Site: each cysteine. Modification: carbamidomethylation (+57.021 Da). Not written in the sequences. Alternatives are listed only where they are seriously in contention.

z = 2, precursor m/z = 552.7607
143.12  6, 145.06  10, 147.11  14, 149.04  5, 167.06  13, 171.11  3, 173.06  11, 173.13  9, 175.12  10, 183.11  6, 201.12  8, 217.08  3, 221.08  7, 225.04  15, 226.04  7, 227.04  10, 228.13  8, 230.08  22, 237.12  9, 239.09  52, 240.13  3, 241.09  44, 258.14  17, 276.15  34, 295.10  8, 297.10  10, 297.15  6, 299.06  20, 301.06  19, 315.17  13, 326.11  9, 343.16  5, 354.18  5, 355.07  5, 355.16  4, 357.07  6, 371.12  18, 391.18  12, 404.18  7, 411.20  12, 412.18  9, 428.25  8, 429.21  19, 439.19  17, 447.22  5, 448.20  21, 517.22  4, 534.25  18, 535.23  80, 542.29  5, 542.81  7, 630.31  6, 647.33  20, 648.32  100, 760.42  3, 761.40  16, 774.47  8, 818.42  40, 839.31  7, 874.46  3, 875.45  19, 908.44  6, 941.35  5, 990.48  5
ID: NDNLEKEN(deam)K (confidence 80%); alternatively NDNLEKN(deam)EK (confidence 10%)
Neutral mass: 1103.507 Da
Assignments (top candidate): y5 (648.32), b2 (230.08), y7 (875.45), b4-18 (439.19), y6 (761.40), y1 (147.11), y3 (391.18), b3-18 (326.11), y5-18 (630.31), int(DNL) (343.16), y8 (990.48)

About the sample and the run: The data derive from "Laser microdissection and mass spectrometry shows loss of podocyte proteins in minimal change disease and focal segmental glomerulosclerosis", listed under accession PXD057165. Organism: Homo sapiens. Enzyme used for proteolysis: trypsin. Instrument used: Q Exactive.